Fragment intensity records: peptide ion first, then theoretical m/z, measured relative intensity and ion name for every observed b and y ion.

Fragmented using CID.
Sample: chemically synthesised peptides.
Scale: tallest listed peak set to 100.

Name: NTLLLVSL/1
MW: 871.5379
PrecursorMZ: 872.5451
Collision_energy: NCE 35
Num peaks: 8
329.182 4 b3
431.286 1 y4
442.266 11 b4
544.370 3 y5
555.350 33 b5
654.419 100 b6
657.455 2 y6
741.451 34 b7

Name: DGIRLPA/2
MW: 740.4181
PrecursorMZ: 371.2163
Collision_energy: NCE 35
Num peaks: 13
173.056 11 b2
187.108 55 y2
278.166 1 b5^2
285.192 10 y5^2
286.140 30 b3
300.192 17 y3
313.703 11 y6^2
326.692 42 b6^2
442.241 16 b4
456.293 100 y4
555.325 60 b5
569.377 25 y5
626.398 2 y6

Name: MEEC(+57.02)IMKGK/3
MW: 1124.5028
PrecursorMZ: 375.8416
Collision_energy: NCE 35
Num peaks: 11
147.113 5 y1
204.134 1 y2
261.090 17 b2
332.229 3 y3
368.696 3 y6^2
433.217 30 y7^2
463.270 7 y4
490.206 21 b8^2
497.738 100 y8^2
550.164 2 b4
576.354 2 y5

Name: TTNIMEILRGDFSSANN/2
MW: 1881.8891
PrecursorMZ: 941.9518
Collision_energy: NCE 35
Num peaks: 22
430.230 3 b4
561.270 28 b5
622.819 2 b11^2
690.313 6 b6
696.353 2 b12^2
727.341 1 y13^2
783.883 1 y14^2
803.397 17 b7
811.322 2 y8
818.904 1 b15^2
840.904 1 y15^2
875.925 3 b16^2
891.428 3 y16^2
916.481 36 b8
967.423 100 y9
1072.582 2 b9
1080.507 37 y10
1193.591 12 y11
1322.634 20 y12
1391.699 2 b12
1453.674 6 y13
1566.758 1 y14

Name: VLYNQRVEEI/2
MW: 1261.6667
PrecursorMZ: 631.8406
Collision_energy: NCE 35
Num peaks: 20
213.160 10 b2
261.145 7 y2
376.223 5 b3
390.187 4 y3
437.251 2 b7^2
489.255 4 y4
490.266 4 b4
501.772 9 b8^2
525.764 34 y8^2
566.293 100 b9^2
582.306 8 y9^2
618.325 4 b5
645.357 10 y5
773.415 9 y6
774.426 14 b6
873.494 24 b7
887.458 22 y7
1002.537 34 b8
1050.521 40 y8
1131.579 7 b9

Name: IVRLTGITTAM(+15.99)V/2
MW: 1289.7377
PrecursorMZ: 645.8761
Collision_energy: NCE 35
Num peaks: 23
213.160 2 b2
265.122 22 y2
336.159 10 y3
369.261 9 b3
427.777 2 b8^2
437.206 11 y4
478.300 2 b9^2
482.345 6 b4
513.819 10 b10^2
538.254 71 y5
539.800 14 y10^2
583.393 19 b5
587.337 61 b11^2
589.334 6 y11^2
640.414 1 b6
708.360 14 y7
753.498 100 b7
809.407 5 y8
854.546 25 b8
922.491 8 y9
955.594 17 b9
1026.631 48 b10
1078.593 6 y10

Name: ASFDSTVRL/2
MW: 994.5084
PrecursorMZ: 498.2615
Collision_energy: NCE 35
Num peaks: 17
159.076 12 b2
288.203 52 y2
306.145 5 b3
387.271 29 y3
419.227 79 y7^2
421.172 33 b4
432.714 100 b8^2
462.743 17 y8^2
488.319 39 y4
508.204 5 b5
575.351 57 y5
609.251 5 b6
690.378 68 y6
708.320 6 b7
837.446 43 y7
864.421 21 b8
924.479 2 y8